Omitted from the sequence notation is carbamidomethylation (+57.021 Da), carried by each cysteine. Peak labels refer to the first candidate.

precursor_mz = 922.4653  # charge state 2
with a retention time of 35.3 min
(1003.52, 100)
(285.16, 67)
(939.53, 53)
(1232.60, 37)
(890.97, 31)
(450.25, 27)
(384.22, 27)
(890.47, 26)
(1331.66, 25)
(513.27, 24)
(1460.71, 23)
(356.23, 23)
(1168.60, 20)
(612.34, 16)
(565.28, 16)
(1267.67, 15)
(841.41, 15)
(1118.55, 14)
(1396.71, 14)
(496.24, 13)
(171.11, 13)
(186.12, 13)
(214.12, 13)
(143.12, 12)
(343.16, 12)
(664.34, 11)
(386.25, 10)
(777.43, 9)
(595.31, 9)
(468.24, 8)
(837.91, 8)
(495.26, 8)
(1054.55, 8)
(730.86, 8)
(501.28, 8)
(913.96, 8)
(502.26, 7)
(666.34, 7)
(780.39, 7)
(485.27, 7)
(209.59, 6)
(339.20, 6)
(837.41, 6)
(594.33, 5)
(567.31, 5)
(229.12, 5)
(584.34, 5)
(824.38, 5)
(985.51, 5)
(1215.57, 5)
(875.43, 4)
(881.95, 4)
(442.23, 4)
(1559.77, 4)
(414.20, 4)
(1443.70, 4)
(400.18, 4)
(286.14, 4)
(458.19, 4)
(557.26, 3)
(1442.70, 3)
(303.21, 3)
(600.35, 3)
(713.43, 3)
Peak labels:
| m/z | ion |
|---|---|
| 303.21 | y2+ +RK |
| 450.25 | y3+ +M(ox) |
| 565.28 | y4+ +D |
| 664.34 | y5+ +V |
| 777.43 | y6+ +L |
| 1003.52 | y8+ +PE |
| 502.26 | y8++ |
| 1118.55 | y9+ +D |
| 1232.60 | y10+ +N |
| 1331.66 | y11+ +V |
| 666.34 | y11++ |
| 1460.71 | y12+ +E |
| 730.86 | y12++ |
| 1559.77 | y13+ +V |
| 780.39 | y13++ |
| 837.41 | y14++ +N |
| 171.11 | b2+ +GL |
| 285.16 | b3+ +N |
| 384.22 | b4+ +V |
| 513.27 | b5+ +E |
| 612.34 | b6+ +V |
| 841.41 | b8+ +ND |
| 386.25 | y3-CH4SO+ |
| 501.28 | y4-CH4SO+ |
| 600.35 | y5-CH4SO+ |
| 713.43 | y6-CH4SO+ |
| 939.53 | y8-CH4SO+ |
| 985.51 | y8-H2O+ |
| 1054.55 | y9-CH4SO+ |
| 1168.60 | y10-CH4SO+ |
| 1215.57 | y10-NH3+ |
| 1267.67 | y11-CH4SO+ |
| 1396.71 | y12-CH4SO+ |
| 1442.70 | y12-H2O+ |
| 495.26 | b5-H2O+ |
| 496.24 | b5-NH3+ |
| 594.33 | b6-H2O+ |
| 595.31 | b6-NH3+ |
| 824.38 | b8-NH3+ |
| 143.12 | a2+ |
| 356.23 | a4+ |
| 485.27 | a5+ |
| 584.34 | a6+ |
| 890.47 | p-CH4SO++ |
| 913.96 | p-NH3++ |
| 186.12 | int. NV-CO |
| 214.12 | int. NV |
| 229.12 | int. VE |
| 343.16 | int. NVE |
| 442.23 | int. NVEV |
| 458.19 | int. EVND |
| 837.91 | y14++ M+1 |
| 890.97 | p-CH4SO++ M+1 |
| 1443.70 | y12-H2O+ M+1 |
Possible sequences:
#1 GLNVEVNDPELVDM(ox)RK, probability 99%
PTMs: oxidation on M14
Chemical formula: C77H130N22O28S
Intensity explained: 94%
Measured neutral mass: 1842.916 Da
Order not shown by the fragments: G1-L2, P9-E10, R15-K16

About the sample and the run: Species of origin: Cupriavidus necator H16. The proteins were cleaved with trypsin. The fragmentation method was HCD, and the measurements were made on Q Exactive HF.